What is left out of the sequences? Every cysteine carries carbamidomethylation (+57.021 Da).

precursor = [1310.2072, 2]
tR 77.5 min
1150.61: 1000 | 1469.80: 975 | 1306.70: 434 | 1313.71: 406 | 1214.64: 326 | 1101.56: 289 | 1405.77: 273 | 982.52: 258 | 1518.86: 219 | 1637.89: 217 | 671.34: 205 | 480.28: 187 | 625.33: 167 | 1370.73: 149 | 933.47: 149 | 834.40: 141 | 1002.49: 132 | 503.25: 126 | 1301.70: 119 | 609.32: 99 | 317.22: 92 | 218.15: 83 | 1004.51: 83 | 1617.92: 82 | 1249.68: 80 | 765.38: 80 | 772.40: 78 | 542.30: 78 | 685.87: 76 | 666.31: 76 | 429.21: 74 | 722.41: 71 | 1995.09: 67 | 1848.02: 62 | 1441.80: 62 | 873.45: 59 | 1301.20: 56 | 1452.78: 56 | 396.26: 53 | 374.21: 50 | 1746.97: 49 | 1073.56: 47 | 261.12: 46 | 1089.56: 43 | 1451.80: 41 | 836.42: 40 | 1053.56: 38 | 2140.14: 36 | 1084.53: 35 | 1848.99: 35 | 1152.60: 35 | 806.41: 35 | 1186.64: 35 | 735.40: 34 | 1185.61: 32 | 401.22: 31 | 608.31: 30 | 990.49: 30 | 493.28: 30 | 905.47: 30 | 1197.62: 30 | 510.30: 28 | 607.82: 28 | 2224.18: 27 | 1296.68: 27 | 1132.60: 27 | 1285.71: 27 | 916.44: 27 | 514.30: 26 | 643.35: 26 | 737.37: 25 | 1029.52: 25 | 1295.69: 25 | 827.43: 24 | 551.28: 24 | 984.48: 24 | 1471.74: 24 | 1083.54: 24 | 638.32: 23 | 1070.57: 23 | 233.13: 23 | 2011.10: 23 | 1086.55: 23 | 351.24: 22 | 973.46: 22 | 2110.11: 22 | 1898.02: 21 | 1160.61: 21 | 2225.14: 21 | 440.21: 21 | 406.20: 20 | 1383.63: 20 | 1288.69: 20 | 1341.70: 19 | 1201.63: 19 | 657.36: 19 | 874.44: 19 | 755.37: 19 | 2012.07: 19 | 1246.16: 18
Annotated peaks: 218.15 -> y2+ +AK | 317.22 -> y3+ +V | 480.28 -> y4+ +Y | 609.32 -> y5+ +E | 722.41 -> y6+ +L | 982.52 -> y8+ +PY | 1053.56 -> y9+ +A | 1150.61 -> y10+ +P | 1249.68 -> y11+ +V | 1306.70 -> y12+ +G | 1405.77 -> y13+ +V | 1518.86 -> y14+ +I | 1617.92 -> y15+ +V | 1746.97 -> y16+ +E | 1848.02 -> y17+ +T | 1995.09 -> y18+ +F | 2110.11 -> y19+ +D | 1246.16 -> y23++ | 396.26 -> b4+ | 510.30 -> b5+ +N | 625.33 -> b6+ +D | 772.40 -> b7+ +F | 873.45 -> b8+ +T | 1002.49 -> b9+ +E | 1101.56 -> b10+ +V | 1214.64 -> b11+ +I | 1313.71 -> b12+ +V | 657.36 -> b12++ | 1370.73 -> b13+ +G | 685.87 -> b13++ | 1469.80 -> b14+ +V | 735.40 -> b14++ | 1637.89 -> b16+ +PA | 1898.02 -> b18+ +PY | 2011.10 -> b19+ +L | 2140.14 -> b20+ +E | 1070.57 -> b20++ | 1201.63 -> b22++ +YV | 1132.60 -> y10-H2O+ | 1288.69 -> y12-H2O+ | 1160.61 -> y21-NH3++ | 493.28 -> b5-NH3+ | 755.37 -> b7-NH3+ | 984.48 -> b9-H2O+ | 1083.54 -> b10-H2O+ | 1084.53 -> b10-NH3+ | 1197.62 -> b11-NH3+ | 1295.69 -> b12-H2O+ | 1296.68 -> b12-NH3+ | 1451.80 -> b14-H2O+ | 1452.78 -> b14-NH3+ | 1073.56 -> a10+ | 1285.71 -> a12+ | 1441.80 -> a14+ | 1301.20 -> parent-H2O++ | 1301.70 -> parent-NH3++ | 233.13 -> PY-CO internal | 261.12 -> PY internal | 374.21 -> PYL internal | 406.20 -> YLE internal | 429.21 -> PAPY internal | 440.21 -> PIND internal | 503.25 -> PYLE internal | 542.30 -> PAPYL internal | 666.31 -> PYLEY internal | 671.34 -> PAPYLE internal | 765.38 -> PYLEYV internal
Peptide: KGPINDFTEVIVGVPAPYLEYVAK (confident, 99%)
Modifications: none; Calculated monoisotopic mass: 2618.3996 Da; Intensity explained: 87%; Bond coverage: 19 of 23; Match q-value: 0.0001; Neutral mass: 2618.400 Da; Residues whose order the peaks leave open: G2-I4, P17-Y18, A23-K24

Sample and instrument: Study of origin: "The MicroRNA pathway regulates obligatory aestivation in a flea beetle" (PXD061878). Source species: Psylliodes chrysocephalus. Digest: trypsin. Mass spectrometer: Q Exactive. Fragmentation method: HCD.